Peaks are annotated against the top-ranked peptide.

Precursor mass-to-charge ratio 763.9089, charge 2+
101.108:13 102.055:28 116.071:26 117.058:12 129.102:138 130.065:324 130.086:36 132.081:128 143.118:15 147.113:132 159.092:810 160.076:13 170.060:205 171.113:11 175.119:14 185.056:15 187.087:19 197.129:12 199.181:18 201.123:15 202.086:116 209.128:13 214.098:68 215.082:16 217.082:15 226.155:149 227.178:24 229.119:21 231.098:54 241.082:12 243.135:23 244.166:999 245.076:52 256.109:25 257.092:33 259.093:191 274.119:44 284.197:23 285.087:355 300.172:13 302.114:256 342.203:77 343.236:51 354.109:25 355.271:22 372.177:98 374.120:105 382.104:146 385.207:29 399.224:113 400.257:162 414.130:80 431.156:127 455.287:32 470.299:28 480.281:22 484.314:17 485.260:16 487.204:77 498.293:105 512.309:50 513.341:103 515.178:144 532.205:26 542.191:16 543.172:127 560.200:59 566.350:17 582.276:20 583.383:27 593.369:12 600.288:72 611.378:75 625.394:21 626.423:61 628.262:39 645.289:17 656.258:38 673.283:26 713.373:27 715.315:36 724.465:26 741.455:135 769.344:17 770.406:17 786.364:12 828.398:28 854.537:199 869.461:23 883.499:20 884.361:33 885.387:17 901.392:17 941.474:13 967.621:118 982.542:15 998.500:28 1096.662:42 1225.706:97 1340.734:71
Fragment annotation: none made
Leading candidate: unassigned
Precursor neutral mass: 1525.803 Da

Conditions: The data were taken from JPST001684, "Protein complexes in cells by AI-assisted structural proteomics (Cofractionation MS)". Sample organism: Bacillus subtilis subsp. subtilis str. 168. The sample: strain: 168. Protease: trypsin. The measurements were made on Q Exactive.